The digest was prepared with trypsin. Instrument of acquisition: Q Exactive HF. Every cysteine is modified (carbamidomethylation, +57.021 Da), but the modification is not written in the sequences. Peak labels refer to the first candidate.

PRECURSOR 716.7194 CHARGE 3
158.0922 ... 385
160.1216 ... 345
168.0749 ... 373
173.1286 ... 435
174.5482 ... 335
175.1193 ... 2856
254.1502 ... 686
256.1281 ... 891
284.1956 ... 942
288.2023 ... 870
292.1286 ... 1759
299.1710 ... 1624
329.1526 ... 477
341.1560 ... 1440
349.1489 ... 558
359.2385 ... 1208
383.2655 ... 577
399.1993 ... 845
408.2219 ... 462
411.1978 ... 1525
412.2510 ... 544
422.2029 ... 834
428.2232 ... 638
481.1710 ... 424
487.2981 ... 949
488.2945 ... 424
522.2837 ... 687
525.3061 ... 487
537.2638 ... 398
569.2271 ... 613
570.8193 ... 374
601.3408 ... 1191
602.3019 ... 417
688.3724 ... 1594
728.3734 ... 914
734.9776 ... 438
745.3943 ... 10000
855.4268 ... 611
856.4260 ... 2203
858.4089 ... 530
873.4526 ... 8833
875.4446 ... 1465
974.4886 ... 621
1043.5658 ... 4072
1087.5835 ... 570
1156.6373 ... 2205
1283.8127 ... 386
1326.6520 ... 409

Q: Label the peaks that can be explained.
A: 175.1193 y1 +R; 288.2023 y2 +I; 359.2385 y3 +A; 487.2981 y4 +Q; 601.3408 y5 +N; 688.3724 y6 +S; 745.3943 y7 +G; 873.4526 y8 +Q; 1043.5658 y9 +K[Acetyl]; 522.2837 y9++; 1156.6373 y10 +L; 158.0922 y1-NH3; 728.3734 y7-NH3; 856.4260 y8-NH3; 428.2232 y8-H2O++; 974.4886 b10-H2O; 1087.5835 b11-H2O; 284.1956 int LK[Acetyl]; 292.1286 int YQ; 299.1710 int K[Acetyl]Q; 349.1489 int YQG; 383.2655 int VLK[Acetyl]

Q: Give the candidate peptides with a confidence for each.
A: {"GTYQGLTATVLK[Acetyl]QGSNQAIR": "99%"}

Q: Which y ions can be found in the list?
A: y1, y2, y3, y4, y5, y6, y7, y8, y9 and y10.